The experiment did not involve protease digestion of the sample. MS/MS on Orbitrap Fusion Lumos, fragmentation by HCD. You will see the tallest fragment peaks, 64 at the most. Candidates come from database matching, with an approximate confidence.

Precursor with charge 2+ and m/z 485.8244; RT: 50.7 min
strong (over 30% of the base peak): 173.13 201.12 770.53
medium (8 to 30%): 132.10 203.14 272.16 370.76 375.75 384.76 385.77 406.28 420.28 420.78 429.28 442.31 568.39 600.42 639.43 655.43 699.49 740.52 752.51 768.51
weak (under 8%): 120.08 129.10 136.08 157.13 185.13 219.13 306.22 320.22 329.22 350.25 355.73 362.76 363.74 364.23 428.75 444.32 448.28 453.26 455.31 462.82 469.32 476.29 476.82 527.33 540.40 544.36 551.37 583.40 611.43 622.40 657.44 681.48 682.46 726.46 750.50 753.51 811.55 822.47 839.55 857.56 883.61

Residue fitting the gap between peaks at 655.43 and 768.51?
The observed gap, 113.08, agrees with the residue mass of leucine or isoleucine (L/I), 113.08.

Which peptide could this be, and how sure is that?
1. SLAVRKIAL - 99%

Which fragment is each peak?
132.10 (y1), 203.14 (y2), 444.32 (y4), 600.42 (y5), 699.49 (y6), 350.25 (y6++), 770.53 (y7), 385.77 (y7++), 883.61 (y8), 442.31 (y8++), 201.12 (b2), 272.16 (b3), 527.33 (b5), 655.43 (b6), 768.51 (b7), 384.76 (b7++), 839.55 (b8), 420.28 (b8++), 185.13 (y2-H2O), 583.40 (y5-NH3), 682.46 (y6-NH3), 753.51 (y7-NH3), 750.50 (b7-H2O), 375.75 (b7-H2O++), 173.13 (a2), 740.52 (a7), 811.55 (a8), 476.82 (prec-H2O++), 455.31 (int(AVRK)), 469.32 (int(RKIA)), 420.78 (b8++ isotope)

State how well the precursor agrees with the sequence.
The m/z should be 485.8240 in theory, so the error is +0.8 ppm.